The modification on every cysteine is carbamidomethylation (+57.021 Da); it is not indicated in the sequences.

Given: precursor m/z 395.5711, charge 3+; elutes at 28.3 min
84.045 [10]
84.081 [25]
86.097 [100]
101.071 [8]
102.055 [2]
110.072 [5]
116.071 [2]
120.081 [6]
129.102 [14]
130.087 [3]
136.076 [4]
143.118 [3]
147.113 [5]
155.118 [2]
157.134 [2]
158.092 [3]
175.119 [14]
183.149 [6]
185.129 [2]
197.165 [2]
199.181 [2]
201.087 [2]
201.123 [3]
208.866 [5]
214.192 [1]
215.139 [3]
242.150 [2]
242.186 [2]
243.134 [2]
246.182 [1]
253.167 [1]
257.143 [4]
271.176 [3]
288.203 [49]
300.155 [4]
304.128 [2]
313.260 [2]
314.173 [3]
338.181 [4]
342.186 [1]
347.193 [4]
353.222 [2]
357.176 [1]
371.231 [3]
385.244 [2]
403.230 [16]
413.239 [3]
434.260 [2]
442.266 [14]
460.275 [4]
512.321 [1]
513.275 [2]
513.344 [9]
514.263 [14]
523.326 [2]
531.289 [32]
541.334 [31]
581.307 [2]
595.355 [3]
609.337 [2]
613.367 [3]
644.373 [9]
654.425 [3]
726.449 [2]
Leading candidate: KLEAVIQDLR (0.99)
Modifications: none
Molecular formula: C52H93N15O16
Calculated mass: 1183.6925 Da
Precursor neutral mass: 1183.691 Da
Fragment annotation: 86.10: L/I immonium, 288.20: y2+, 531.29: y4+, 541.33: b5+, 84.08: K-NH3 immonium, 403.23: y3+, 175.12: y1+, 514.26: y4-NH3+, 442.27: b4+, 84.05: E-H2O immonium, 644.37: y5+, 101.07: Q immonium, 300.16: int(EAV), 257.14: y4-H2O++, 654.43: b6+, 371.23: b3+, 314.17: int(LEA), 413.24: int(LEAV), 215.14: int(LE-CO), 158.09: y1-NH3+, 242.19: b2+, 523.33: b5-H2O+, 243.13: int(LE), 102.06: E immonium, 201.09: int(EA), 242.15: int(IQ), 353.22: b3-H2O+, 513.28: y4-H2O+, 357.18: int(IQD), 214.19: a2+
Probably co-isolated: IRELTLLAEK, charge 3, m/z 395.91; its peaks: 147.11: y1+, 347.19: y3+, 460.28: y4+, 512.32: b4+, 613.37: b5+, 726.45: b6+

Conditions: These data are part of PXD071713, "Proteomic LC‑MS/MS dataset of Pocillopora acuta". The analysed material came from Pocillopora acuta. The sample: material: whole larvae (pool of 10); time: stage 4 settler. Cleavage enzyme: trypsin. Acquisition details: instrument Q Exactive HF, fragmentation HCD.